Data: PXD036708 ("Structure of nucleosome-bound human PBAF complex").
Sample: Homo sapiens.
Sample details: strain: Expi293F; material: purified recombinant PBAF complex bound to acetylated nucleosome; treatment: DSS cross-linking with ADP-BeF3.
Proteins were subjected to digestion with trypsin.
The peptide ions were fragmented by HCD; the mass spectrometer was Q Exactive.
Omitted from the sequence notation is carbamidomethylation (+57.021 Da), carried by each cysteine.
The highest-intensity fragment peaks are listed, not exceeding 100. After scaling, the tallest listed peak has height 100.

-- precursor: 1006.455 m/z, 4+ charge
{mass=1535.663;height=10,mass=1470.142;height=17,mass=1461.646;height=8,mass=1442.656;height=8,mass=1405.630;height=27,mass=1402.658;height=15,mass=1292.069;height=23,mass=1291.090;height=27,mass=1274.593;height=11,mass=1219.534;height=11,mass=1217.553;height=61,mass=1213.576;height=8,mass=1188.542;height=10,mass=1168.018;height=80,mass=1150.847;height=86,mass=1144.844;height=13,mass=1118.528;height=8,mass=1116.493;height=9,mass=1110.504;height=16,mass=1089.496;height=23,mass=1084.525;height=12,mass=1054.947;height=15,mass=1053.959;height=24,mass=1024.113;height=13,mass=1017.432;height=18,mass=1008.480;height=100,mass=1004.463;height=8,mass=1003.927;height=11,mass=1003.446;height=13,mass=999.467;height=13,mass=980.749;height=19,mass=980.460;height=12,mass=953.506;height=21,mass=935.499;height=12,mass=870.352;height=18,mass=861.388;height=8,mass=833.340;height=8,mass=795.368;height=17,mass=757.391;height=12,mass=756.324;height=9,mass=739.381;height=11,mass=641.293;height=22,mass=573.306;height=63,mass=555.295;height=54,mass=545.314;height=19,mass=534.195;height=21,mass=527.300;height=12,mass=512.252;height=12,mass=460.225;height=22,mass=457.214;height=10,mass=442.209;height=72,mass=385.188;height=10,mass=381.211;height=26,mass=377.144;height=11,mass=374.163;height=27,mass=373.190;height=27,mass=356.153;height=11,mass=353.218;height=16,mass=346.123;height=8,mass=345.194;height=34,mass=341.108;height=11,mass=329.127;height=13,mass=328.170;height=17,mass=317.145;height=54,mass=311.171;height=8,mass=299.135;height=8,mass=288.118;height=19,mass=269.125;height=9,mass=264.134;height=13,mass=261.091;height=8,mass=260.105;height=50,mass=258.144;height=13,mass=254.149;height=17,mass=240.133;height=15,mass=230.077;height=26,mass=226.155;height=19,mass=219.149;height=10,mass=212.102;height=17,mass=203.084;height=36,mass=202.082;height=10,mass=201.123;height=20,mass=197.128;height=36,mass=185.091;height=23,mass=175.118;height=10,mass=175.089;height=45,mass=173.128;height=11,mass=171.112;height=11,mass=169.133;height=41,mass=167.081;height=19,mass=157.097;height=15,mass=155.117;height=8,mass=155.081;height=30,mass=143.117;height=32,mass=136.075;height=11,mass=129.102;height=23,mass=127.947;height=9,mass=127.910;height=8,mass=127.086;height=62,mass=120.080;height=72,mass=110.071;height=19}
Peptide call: AMGISIPSPVMEN(deam)NFVDLTEDTEEPKKTDVAECGPGGS, probability 0.60 / AMGISIPSPVMENN(deam)FVDLTEDTEEPKKTDVAECGPGGS, probability 0.35
Positional isomers that this scan does not fully resolve.
Species: Homo sapiens; Precursor neutral mass: 4021.791 Da
Fragment annotation, assuming the first:
| m/z | ion |
|---|---|
| 317.15 | y4 |
| 374.16 | y5 |
| 534.20 | y6 |
| 833.34 | y9 |
| 1402.66 | y14 |
| 1003.45 | y19^2 |
| 1053.96 | y20^2 |
| 1110.50 | y21^2 |
| 1168.02 | y22^2 |
| 1217.55 | y23^2 |
| 1291.09 | y24^2 |
| 1405.63 | y26^2 |
| 1470.14 | y27^2 |
| 1535.66 | y28^2 |
| 1024.11 | y28^3 |
| 1089.50 | y30^3 |
| 1150.85 | y32^3 |
| 1188.54 | y33^3 |
| 203.08 | b2 |
| 260.11 | b3 |
| 373.19 | b4 |
| 460.23 | b5 |
| 573.31 | b6 |
| 757.39 | b8 |
| 953.51 | b10 |
| 1213.58 | b12 |
| 1442.66 | b14 |
| 202.08 | y3-H2O |
| 299.14 | y4-H2O |
| 356.15 | y5-H2O |
| 1461.65 | y27-NH3^2 |
| 442.21 | b5-H2O |
| 555.30 | b6-H2O |
| 739.38 | b8-H2O |
| 935.50 | b10-H2O |
| 175.09 | a2 |
| 345.19 | a4 |
| 545.31 | a6 |
| 127.09 | internal-GP-CO |
| 143.12 | internal-GI-CO |
| 155.08 | internal-GP |
| 157.10 | internal-PS-CO |
| 167.08 | internal-PS-H2O |
| 169.13 | internal-PV-CO |
| 171.11 | internal-GI |
| 173.13 | internal-IS-CO |
| 185.09 | internal-PS |
| 197.13 | internal-PV |
| 201.12 | internal-IS |
| 212.10 | internal-GPG |
| 226.16 | internal-PK |
| 230.08 | internal-N(deam)N |
| 240.13 | internal-GIS-H2O |
| 258.14 | internal-GIS |
| 261.09 | internal-ME |
| 269.13 | internal-GPGG |
| 328.17 | internal-PVM |
| 346.12 | internal-TED |
| 377.14 | internal-N(deam)NF |
| 381.21 | internal-PSPV |
| 457.21 | internal-PVME |
| 512.25 | internal-PSPVM |
| 641.29 | internal-PSPVME |
| 120.08 | Imm-F |